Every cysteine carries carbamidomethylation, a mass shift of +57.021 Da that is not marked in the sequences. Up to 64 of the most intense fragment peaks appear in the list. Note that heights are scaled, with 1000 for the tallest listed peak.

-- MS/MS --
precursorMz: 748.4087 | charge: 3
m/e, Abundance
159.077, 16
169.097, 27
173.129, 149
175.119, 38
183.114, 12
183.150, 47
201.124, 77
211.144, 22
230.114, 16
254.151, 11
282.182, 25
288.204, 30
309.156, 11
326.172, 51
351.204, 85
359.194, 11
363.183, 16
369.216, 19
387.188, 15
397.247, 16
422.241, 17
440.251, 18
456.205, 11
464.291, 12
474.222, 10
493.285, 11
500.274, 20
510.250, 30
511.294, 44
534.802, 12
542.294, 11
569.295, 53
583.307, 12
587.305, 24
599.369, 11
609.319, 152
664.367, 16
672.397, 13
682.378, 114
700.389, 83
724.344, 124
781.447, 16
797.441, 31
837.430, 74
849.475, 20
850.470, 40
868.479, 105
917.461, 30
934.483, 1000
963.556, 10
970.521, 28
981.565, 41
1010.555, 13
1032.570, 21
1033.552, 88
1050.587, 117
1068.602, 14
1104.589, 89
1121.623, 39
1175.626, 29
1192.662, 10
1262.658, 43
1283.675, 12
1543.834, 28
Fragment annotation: y1 +R at 175.119, y3 +GM at 363.183, y4 +F at 510.250, y5 +V at 609.319, y6 +D at 724.344, y7 +L at 837.430, y8 +P at 934.483, y9 +V at 1033.552, y10 +A at 1104.589, y11 +A at 1175.626, y12 +S at 1262.658, y15 +PAL at 1543.834, b2 +TV at 201.124, b4 +GT at 359.194, b5 +D at 474.222, b6 +L at 587.305, b7 +L at 700.389, b8 +P at 797.441, b9 +A at 868.479, b10 +L at 981.565, b11 +S at 1068.602, y8-NH3 at 917.461, b2-H2O at 183.114, b5-H2O at 456.205, b6-H2O at 569.295, b7-H2O at 682.378, b9-H2O at 850.470, b10-H2O at 963.556, b11-H2O at 1050.587, b12-H2O at 1121.623, b13-H2O at 1192.662, a2 at 173.129, a7 at 672.397, internal GT at 159.077, internal PA at 169.097, internal LP-CO at 183.150, internal LP at 211.144, internal SAA at 230.114, internal LPA at 282.182, internal PLD at 326.172, internal PALS at 369.216, internal GTDL at 387.188, internal PALSA at 440.251
Proposed peptide: TVGTDLLPALSAAVPLDVFGMR (99%)
Mods: none
Chemical formula: C101H167N25O30S
Theoretical neutral mass: 2242.2031 Da
Explained intensity: 87%
Backbone bonds with an ion: 18 of 21
Precursor neutral mass: 2242.204 Da
Order not shown by the fragments: T1-V2, G3-T4, G20-M21

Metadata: Species: Streptomyces rimosus subsp. rimosus. Sample conditions: material: cells. Peptides were produced with trypsin as the protease. Instrument for these spectra: Q Exactive HF. Note that fragments of known charge are reported as if singly charged.